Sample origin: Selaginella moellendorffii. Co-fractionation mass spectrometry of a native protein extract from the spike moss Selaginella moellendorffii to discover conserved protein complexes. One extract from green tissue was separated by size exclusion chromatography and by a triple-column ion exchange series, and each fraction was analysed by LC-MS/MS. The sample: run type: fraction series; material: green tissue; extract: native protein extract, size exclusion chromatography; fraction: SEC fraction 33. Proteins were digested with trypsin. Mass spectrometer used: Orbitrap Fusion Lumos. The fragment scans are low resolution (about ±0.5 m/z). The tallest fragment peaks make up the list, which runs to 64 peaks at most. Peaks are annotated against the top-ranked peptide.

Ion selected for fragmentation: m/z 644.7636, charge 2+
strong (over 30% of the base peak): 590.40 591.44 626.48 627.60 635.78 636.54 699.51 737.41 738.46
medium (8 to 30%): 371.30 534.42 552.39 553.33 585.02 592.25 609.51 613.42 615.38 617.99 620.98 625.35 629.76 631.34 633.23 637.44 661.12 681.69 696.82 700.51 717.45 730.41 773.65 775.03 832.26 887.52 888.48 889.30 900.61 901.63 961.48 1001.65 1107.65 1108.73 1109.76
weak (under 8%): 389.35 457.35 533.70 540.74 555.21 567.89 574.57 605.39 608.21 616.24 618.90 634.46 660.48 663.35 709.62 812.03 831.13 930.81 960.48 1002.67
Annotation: 590.40 = y5; 737.41 = y6 +F; 900.61 = y7 +Y; 1001.65 = y8 +T; 389.35 = b4; 552.39 = b5 +Y; 699.51 = b6 +F; 960.48 = b9 +GGM[+15.9949]; 1107.65 = b10 +F; 371.30 = b4-H2O; 534.42 = b5-H2O; 635.78 = p-H2O^2; 700.51 = b6+i; 901.63 = y7+i; 1002.67 = y8+i
Candidates:
1) DATTYFGGM[+15.9949]FY, 0.99
Mods: oxidation on M9
Molecular formula: C60H77N11O19S
Calculated monoisotopic mass: 1287.5118 Da
Precursor error: +0.7 ppm
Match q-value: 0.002
Order not fixed by the main ion series: D1-T3, G7-M9